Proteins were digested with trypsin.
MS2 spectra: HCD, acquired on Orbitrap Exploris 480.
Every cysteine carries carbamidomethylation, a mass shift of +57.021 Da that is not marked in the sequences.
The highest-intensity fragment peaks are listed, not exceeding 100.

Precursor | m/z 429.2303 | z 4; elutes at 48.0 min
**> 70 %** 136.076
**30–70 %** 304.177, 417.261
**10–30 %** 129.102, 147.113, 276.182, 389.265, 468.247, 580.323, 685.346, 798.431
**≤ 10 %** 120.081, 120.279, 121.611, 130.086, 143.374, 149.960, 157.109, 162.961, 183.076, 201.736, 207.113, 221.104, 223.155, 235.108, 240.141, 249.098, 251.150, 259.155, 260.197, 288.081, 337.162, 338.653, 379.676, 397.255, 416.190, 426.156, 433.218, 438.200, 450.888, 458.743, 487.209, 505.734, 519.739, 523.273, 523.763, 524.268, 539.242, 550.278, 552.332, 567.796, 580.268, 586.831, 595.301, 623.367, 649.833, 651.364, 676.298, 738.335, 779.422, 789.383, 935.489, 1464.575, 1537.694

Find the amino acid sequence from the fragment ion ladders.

A neutral mass of 1712.892 Da follows from the precursor at m/z 429.2303 with charge 4+.

y ladder, read from the C-terminal end, beginning with water plus a proton (19.018):
y1 147.113: +128.095 = K
y2 260.197: +113.084 = L/I
y3 397.255: +137.058 = H
y5 685.346: +288.091 = a gap consistent with C(+57.02) + Q
y6 798.431: +113.085 = L/I
y7 935.489: +137.058 = H
Final y -> MH+: 778.41 = a gap, not read here

b-ion ladder, read starting at the N-terminus, from a single proton (1.007):
b2 304.177: +303.170 = a gap consistent with F + R
b3 417.261: +113.084 = L/I
b4 580.323: +163.062 = Y
b5 651.364: +71.041 = A
b6 779.422: +128.058 = Q

Putting the steps together: <gap 303.170>LYAQHL<gap 288.091>HLK. This is not a full sequence. L stands for leucine or isoleucine, which have the same mass.

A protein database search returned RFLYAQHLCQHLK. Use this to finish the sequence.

303.170 Da is RF, whose residues add up to 303.170.
288.091 Da is C(cam)Q, whose residues add up to 288.089.
Its calculated mass is 1712.893 Da, and the precursor gives 1712.892.

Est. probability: 99%
Matched peaks: [(120.081, "imm. F"), (129.102, "y1-H2O+"), (130.086, "y1-NH3+"), (136.076, "imm. Y"), (147.113, "y1+"), (207.113, "internal-YA-CO"), (223.155, "internal-HL-CO"), (235.108, "internal-YA"), (251.150, "internal-HL"), (260.197, "y2+"), (276.182, "a2+"), (304.177, "b2+"), (337.162, "internal-AQH"), (389.265, "a3+"), (397.255, "y3+"), (417.261, "b3+"), (426.156, "internal-CQH"), (433.218, "y10+++"), (458.743, "b7++"), (468.247, "y7++"), (523.273, "b12+++"), (523.763, "y8-NH3++"), (524.268, "y8-NH3++ isotope"), (539.242, "internal-QHLC"), (552.332, "a4+"), (567.796, "y9++"), (580.323, "b4+"), (595.301, "b9++"), (623.367, "a5+"), (651.364, "b5+"), (685.346, "y5+"), (779.422, "b6+"), (798.431, "y6+"), (935.489, "y7+")]